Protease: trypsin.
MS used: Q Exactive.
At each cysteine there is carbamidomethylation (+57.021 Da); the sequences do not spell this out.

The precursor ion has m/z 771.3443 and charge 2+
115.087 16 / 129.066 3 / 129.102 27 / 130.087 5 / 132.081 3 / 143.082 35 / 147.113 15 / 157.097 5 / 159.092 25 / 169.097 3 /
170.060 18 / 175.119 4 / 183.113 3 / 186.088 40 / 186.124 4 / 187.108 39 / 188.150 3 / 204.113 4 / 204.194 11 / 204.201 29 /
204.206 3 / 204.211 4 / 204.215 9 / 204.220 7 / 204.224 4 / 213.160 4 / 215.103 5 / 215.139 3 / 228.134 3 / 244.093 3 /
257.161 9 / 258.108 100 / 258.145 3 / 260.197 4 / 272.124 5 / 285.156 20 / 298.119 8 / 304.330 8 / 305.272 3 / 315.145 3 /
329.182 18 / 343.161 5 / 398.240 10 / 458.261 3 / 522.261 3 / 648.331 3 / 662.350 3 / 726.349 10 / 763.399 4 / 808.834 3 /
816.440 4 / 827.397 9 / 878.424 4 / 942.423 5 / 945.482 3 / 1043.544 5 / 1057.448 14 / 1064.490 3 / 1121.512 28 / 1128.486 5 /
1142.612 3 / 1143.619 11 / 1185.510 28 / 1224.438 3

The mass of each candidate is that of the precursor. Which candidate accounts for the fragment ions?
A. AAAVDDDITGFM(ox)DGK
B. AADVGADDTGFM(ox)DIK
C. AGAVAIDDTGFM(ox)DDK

Candidate B, AADVGADDTGFM(ox)DIK.

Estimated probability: 99%
Peak labels: {"115.087": "a2", "129.102": "y1-H2O", "130.087": "y1-NH3", "143.082": "b2", "147.113": "y1", "228.134": "internal VGA", "244.093": "internal GAD", "258.108": "b3", "260.197": "y2", "272.124": "internal DVG", "343.161": "internal ADVG", "458.261": "y4-CH4SO", "522.261": "y4", "662.350": "y6-CH4SO", "726.349": "y6", "763.399": "y7-CH4SO", "827.397": "y7", "878.424": "y8-CH4SO", "942.423": "y8", "1057.448": "y9", "1064.490": "y10-CH4SO", "1121.512": "y11-CH4SO", "1128.486": "y10", "1185.510": "y11"}